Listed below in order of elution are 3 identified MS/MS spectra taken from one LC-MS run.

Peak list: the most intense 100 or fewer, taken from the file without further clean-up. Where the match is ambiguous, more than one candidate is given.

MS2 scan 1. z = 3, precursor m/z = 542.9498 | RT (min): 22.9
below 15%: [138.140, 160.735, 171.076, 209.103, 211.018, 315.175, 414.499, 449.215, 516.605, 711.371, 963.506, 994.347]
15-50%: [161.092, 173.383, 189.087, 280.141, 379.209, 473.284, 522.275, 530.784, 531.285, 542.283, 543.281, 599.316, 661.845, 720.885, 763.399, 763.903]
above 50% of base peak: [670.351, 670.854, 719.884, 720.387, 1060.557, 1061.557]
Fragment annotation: 473.284: y4 | 963.506: y9 | 1060.557: y10 +P | 530.784: y10²⁺ | 599.316: y11²⁺ +H | 670.351: y13²⁺ +AA | 719.884: y14²⁺ +V | 763.399: y15²⁺ +S | 189.087: b2 +TS | 711.371: y14-NH3²⁺ | 171.076: b2-H2O | 161.092: a2 | 209.103: internal-AH | 280.141: internal-AAH | 379.209: internal-VAAH | 531.285: y10²⁺+i | 670.854: y13²⁺+i | 720.387: y14²⁺+i | 720.885: y14²⁺+2i | 763.903: y15²⁺+i | 1061.557: y10+i
Putative peptide: TSVAAHPGFANTGLQR
Certainty: probable
Competing matches: none
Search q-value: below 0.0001

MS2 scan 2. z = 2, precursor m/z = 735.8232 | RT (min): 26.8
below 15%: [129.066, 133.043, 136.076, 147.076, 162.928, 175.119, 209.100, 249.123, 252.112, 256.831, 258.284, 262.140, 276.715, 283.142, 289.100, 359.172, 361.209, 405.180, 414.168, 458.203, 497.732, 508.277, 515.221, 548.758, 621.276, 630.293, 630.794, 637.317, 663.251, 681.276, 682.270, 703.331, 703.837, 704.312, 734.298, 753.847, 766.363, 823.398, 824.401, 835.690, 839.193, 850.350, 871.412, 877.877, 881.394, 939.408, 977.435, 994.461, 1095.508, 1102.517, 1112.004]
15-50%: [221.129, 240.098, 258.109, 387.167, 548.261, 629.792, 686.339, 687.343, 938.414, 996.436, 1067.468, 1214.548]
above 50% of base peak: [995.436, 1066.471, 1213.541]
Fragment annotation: 262.140: y2 +DK | 361.209: y3 +V | 508.277: y4 +F | 637.317: y5 +E | 766.363: y6 +E | 881.394: y7 +D | 938.414: y8 +G | 995.436: y9 +G | 1066.471: y10 +A | 1213.541: y11 +F | 258.109: b2 +EQ | 405.180: b3 +F | 240.098: b2-H2O | 387.167: b3-H2O | 458.203: b4-H2O | 515.221: b5-H2O | 129.066: internal-AG | 996.436: y9+i | 1067.468: y10+i | 1214.548: y11+i
Putative peptide: EQFAGGDEEFVDK
Certainty: confident
Competing matches: none
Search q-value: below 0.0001

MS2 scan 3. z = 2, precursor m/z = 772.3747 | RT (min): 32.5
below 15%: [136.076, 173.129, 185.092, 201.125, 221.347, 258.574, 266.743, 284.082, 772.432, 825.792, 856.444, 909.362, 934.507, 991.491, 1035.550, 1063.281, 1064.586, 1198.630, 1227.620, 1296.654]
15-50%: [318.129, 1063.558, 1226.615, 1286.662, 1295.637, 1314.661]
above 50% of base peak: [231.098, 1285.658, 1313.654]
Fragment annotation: 231.098: y2 +PD | 318.129: y3 +S | 934.507: b8 | 1063.558: b9 +E | 1226.615: b10 +Y | 1313.654: b11 +S | 1295.637: b11-H2O | 1198.630: a10 | 1285.658: a11 | 185.092: internal-SP | 136.076: Imm-Y | 1227.620: b10+i | 1286.662: a11+i | 1314.661: b11+i
Putative peptide: GFLVRPTYEYSPD
Certainty: probable
Competing matches: none
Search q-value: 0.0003

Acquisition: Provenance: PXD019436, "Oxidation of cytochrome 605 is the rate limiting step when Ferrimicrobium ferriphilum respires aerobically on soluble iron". Sample species: Ferrimicrobium acidiphilum DSM 19497. Recorded for this sample: strain: DSM 19497; material: cells. The protease used was trypsin. Spectra were recorded on Orbitrap Fusion using HCD fragmentation.